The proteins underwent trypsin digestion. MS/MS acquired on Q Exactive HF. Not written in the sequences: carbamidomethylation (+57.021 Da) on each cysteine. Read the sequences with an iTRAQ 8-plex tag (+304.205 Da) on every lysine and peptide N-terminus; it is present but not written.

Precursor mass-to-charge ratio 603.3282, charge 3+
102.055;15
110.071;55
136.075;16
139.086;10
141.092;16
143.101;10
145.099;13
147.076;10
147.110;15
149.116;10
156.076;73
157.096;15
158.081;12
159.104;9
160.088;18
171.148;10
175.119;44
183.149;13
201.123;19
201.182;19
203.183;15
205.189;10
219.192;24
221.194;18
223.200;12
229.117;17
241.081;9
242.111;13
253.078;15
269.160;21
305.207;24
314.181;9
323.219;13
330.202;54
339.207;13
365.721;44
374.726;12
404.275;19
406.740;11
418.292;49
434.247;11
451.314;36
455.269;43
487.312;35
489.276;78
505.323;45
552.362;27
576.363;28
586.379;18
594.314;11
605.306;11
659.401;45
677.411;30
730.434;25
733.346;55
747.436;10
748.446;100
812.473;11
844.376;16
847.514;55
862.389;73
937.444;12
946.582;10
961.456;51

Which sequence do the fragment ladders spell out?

A precursor at m/z 603.3282 with charge 3+ means a neutral mass of 1806.963 Da.

y series from the C-terminal end, starting value H2O + H+ (19.018):
y1 175.119: +156.101 = R
y 489.276: +314.157 = possibly Q + W (order not shown)
y 733.346: +244.070 = possibly D + E, or M(+15.99) + P (order not shown)
y 862.389: +129.043 = E
y 961.456: +99.067 = V
Whole peptide (MH+) minus the last y ion: 846.51 = a gap of unknown composition

b ladder as read from the N-terminus, with a proton (1.007) as the base:
b1 418.292: +417.285 = L/I with the terminal +304.21
b2 505.323: +87.031 = S
b3 576.363: +71.040 = A
b4 677.411: +101.048 = T
b5 748.446: +71.035 = A
b6 847.514: +99.068 = V
b7 946.582: +99.068 = V

That gives LSATAVVE{244.070}{314.157}R; these steps do not settle the rest. Any L could be I.

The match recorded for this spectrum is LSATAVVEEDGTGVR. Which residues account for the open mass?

Gap 244.070 -> ED (244.070)
Gap 314.157 -> GTGV (314.159)
The whole peptide comes to 1806.963 Da, against 1806.963 measured.

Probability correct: 99%
Fragment matches:
Imm-E: 102.055
int GV: 157.096
y1: 175.119
int VE-CO: 201.123
int VE: 229.117
y3-NH3: 314.181
b1: 418.292
b2-H2O: 487.312
y5: 489.276
b2: 505.323
b3: 576.363
b4-H2O: 659.401
b4: 677.411
b5-H2O: 730.434
y7: 733.346
b5: 748.446
y8-H2O: 844.376
b6: 847.514
y8: 862.389
b7: 946.582
y9: 961.456